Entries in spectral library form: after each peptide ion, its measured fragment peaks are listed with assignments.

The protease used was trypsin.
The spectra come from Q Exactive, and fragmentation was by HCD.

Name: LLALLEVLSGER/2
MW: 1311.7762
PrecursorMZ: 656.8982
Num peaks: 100
97.480 12
100.277 5
101.072 4
102.056 4 E immonium
110.072 3
112.842 2
120.081 8
120.735 4
121.065 2
129.103 7
130.087 2
136.076 4
143.119 3
147.113 2
157.134 10 LA-CO internal
159.092 4
164.302 3
166.087 2
171.114 2
175.120 9 y1
178.054 6
183.150 5
185.129 12 LA internal
185.166 4 VL-CO internal
187.145 3
199.181 62 a2
201.124 3 LS internal
208.116 2
210.026 7
211.145 3
212.104 4
213.161 3 VL internal
214.119 2
215.140 4 LE-CO internal
227.176 78 b2
228.135 2
229.119 2 EV internal
229.156 2
243.135 5 LE internal
244.166 6
249.161 2
253.192 3
277.156 7
278.159 9
284.198 3
295.240 4
298.214 88 b3
304.163 2 y2
326.208 2
340.261 6
342.204 4 LEV internal
356.218 6 LLE internal
361.184 15 y3
366.276 4
376.226 3
377.228 4
383.303 18 a4
399.260 2
409.246 2
411.298 31 b4
427.256 6 ALLE internal
431.190 2 y4-NH3
448.217 27 y4
451.367 2
451.752 3 y8 2+
479.362 4
496.388 4 a5
512.612 2
524.382 4 b5
526.327 6
537.158 5
537.194 17
540.342 6
546.844 3
561.301 37 y5
634.873 2
639.411 8
640.441 4
644.267 2
653.426 5 b6
660.370 48 y6
689.374 4
726.900 2
734.378 3
752.496 3 b7
757.350 2
768.413 3
771.399 4 y7-H2O
771.726 2
777.413 3
789.413 100 y7
818.417 2
853.913 2
871.392 2
902.497 88 y8
1015.582 40 y9
1086.619 76 y10
1092.679 3
1199.704 5 y11
1209.674 2
Est. probability: 99%